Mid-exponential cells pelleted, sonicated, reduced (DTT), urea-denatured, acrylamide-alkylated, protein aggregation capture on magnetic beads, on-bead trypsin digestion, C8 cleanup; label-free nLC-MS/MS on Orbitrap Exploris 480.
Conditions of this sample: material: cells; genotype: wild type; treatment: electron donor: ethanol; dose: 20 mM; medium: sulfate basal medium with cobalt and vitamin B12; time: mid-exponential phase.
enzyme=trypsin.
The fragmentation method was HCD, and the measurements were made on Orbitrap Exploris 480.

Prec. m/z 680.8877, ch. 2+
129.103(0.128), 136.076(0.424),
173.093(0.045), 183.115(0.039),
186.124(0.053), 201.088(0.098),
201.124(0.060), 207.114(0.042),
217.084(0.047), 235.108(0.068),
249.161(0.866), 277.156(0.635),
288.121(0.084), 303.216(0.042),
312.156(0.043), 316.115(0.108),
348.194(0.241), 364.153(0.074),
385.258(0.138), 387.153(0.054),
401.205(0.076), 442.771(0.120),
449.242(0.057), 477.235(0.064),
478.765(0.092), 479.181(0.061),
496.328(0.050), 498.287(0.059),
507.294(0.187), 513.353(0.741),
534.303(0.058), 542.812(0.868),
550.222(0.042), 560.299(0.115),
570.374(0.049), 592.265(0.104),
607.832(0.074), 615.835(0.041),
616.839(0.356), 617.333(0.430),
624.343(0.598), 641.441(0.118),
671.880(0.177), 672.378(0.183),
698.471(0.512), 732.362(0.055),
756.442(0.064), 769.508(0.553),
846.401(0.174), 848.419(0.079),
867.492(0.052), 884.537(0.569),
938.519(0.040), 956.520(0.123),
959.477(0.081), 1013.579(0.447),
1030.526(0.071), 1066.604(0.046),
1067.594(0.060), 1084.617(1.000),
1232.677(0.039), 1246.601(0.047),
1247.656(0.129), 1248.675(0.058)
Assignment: LYAEDAGKPLRK, 0.99
PTMs: none
Elemental formula: C61H101N17O18
Mass error: +7.2 ppm
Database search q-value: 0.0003
Termini: one end was not made by the enzyme
Assigned peaks: 129.103 -> y1-H2O; 136.076 -> imm Y; 173.093 -> int. AE-CO; 186.124 -> int. GK; 201.088 -> int. AE; 207.114 -> int. YA-CO; 235.108 -> int. YA; 249.161 -> a2; 277.156 -> b2; 303.216 -> y2; 316.115 -> int. AED; 348.194 -> b3; 364.153 -> int. YAE; 385.258 -> y7²⁺; 387.153 -> int. AEDA; 442.771 -> y8²⁺; 449.242 -> a4; 477.235 -> b4; 479.181 -> int. YAED; 496.328 -> y4-NH3; 498.287 -> y9-H2O²⁺; 507.294 -> y9²⁺; 513.353 -> y4; 534.303 -> y10-NH3²⁺; 542.812 -> y10²⁺; 592.265 -> b5; 607.832 -> b11²⁺; 615.835 -> y11-NH3²⁺; 624.343 -> y11²⁺; 671.880 -> precursor-H2O²⁺; 672.378 -> precursor-NH3²⁺; 698.471 -> y6; 769.508 -> y7; 848.419 -> b8; 884.537 -> y8; 1013.579 -> y9; 1066.604 -> y10-H2O; 1067.594 -> y10-NH3; 1084.617 -> y10